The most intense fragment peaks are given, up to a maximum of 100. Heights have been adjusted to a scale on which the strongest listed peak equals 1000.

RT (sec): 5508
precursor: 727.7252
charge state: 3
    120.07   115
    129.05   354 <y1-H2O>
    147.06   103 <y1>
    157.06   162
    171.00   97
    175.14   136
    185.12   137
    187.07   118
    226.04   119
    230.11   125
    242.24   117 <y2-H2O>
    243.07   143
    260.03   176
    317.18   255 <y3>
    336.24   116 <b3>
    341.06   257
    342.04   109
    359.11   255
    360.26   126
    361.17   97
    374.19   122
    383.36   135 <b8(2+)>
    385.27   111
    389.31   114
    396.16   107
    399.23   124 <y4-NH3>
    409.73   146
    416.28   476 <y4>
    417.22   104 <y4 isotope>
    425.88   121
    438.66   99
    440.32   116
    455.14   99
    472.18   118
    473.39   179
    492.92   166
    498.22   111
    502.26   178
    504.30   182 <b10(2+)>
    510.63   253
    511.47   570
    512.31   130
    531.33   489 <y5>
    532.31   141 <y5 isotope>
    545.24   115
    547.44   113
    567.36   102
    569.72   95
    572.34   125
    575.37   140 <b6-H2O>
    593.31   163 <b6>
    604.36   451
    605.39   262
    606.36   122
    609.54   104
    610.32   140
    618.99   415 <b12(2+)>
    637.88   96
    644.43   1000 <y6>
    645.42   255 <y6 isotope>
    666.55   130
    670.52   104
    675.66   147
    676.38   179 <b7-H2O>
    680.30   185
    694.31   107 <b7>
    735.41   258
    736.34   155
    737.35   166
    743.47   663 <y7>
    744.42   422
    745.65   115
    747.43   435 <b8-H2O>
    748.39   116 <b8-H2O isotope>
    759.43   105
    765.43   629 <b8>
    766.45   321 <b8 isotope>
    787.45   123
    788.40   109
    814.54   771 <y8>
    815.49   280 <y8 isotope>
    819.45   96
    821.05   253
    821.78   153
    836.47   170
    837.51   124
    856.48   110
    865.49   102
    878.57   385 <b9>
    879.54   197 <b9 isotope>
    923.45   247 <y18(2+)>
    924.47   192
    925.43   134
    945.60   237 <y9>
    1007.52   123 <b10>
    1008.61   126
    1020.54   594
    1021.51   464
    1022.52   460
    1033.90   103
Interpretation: VVHGTVTAIENDMAVIDVGLK
ID confidence: 99%
Elemental formula: C95H161N25O31S
Calculated mass: 2180.1511 Da
Matched intensity: 44%
Bond coverage: 14 of 20
Order not fixed by the main ion series: V1-H3, G4-V6, N11-D12, G19-L20

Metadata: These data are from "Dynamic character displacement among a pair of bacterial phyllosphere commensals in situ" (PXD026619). Species listed for the study: Rhizobium sp. Leaf68 and Sphingomonas sp. Leaf257. The digesting enzyme was trypsin. Mass spectrometer Orbitrap Fusion, fragmentation HCD. Low-resolution MS/MS; allow 0.5 m/z on fragment masses.